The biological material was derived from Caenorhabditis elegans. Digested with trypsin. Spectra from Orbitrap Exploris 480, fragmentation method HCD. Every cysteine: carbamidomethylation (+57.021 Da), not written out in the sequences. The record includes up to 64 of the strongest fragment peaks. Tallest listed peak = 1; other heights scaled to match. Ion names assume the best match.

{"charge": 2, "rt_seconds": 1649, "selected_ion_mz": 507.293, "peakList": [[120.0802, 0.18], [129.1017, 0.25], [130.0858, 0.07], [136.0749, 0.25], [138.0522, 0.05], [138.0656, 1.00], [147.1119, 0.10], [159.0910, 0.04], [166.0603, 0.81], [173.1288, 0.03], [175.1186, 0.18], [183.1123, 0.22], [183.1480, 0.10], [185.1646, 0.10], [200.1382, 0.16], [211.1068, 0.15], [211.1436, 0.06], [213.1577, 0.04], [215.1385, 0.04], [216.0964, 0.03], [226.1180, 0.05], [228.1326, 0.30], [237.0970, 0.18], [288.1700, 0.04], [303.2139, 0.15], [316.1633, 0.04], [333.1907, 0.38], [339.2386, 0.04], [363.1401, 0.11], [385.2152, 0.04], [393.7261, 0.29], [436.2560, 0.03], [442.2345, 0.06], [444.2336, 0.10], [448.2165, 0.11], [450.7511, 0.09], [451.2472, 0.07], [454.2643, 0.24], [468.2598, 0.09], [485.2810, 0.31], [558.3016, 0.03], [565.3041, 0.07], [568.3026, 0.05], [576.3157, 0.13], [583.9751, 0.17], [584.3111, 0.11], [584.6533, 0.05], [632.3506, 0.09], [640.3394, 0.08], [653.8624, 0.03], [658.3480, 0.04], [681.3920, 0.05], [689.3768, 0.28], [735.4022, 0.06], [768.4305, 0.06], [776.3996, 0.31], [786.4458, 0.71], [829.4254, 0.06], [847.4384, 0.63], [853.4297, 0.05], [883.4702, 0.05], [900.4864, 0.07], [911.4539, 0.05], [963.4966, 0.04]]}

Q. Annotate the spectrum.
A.
* 147.1119 = y1 +K
* 333.1907 = y2 +W
* 448.2165 = y3 +D
* 576.3157 = y4 +K
* 786.4458 = y6 +PI
* 393.7261 = y6(2+)
* 900.4864 = y7 +N
* 450.7511 = y7(2+)
* 228.1326 = b2 +IN
* 681.3920 = b6
* 129.1017 = y1-H2O
* 130.0858 = y1-NH3
* 316.1633 = y2-NH3
* 558.3016 = y4-H2O
* 768.4305 = y6-H2O
* 385.2152 = y6-NH3(2+)
* 883.4702 = y7-NH3
* 442.2345 = y7-NH3(2+)
* 211.1068 = b2-NH3
* 200.1382 = a2
* 339.2386 = internal-PIK
* 454.2643 = internal-PIKD
* 640.3394 = internal-PIKDW
* 159.0910 = imm. W

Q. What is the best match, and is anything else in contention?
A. INPIKDWK
Chance of being right: 99%